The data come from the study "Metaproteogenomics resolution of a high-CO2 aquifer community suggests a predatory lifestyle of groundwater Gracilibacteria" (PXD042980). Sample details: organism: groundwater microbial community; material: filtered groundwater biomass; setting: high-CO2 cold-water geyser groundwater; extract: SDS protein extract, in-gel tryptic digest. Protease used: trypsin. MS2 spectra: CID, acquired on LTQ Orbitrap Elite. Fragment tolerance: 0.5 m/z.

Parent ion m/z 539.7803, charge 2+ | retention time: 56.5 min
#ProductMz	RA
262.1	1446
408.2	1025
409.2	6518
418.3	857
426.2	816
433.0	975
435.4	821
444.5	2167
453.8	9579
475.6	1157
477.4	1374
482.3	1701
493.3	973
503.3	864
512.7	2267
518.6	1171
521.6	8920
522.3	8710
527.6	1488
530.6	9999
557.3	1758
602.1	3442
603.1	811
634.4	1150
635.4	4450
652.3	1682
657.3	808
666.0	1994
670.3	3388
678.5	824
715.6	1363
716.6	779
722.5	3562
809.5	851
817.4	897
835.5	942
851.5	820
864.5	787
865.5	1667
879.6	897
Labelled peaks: 262.1 = y2 +SR | 409.2 = y3 +F | 522.3 = y4 +I | 635.4 = y5 +L | 722.5 = y6 +S | 809.5 = y7 +S | 453.8 = y8++ +P | 482.3 = y9++ +G | 557.3 = b6 | 670.3 = b7 +I | 817.4 = b8 +F | 426.2 = b5-H2O | 652.3 = b7-H2O | 530.6 = parent-H2O++
Ranking:
  DGPSSLIFSR	99%
Modifications: none
Precursor error: +0.5 ppm
Explained intensity: 58%
Precursor neutral mass: 1077.546 Da
Residues whose order the peaks leave open: S9-R10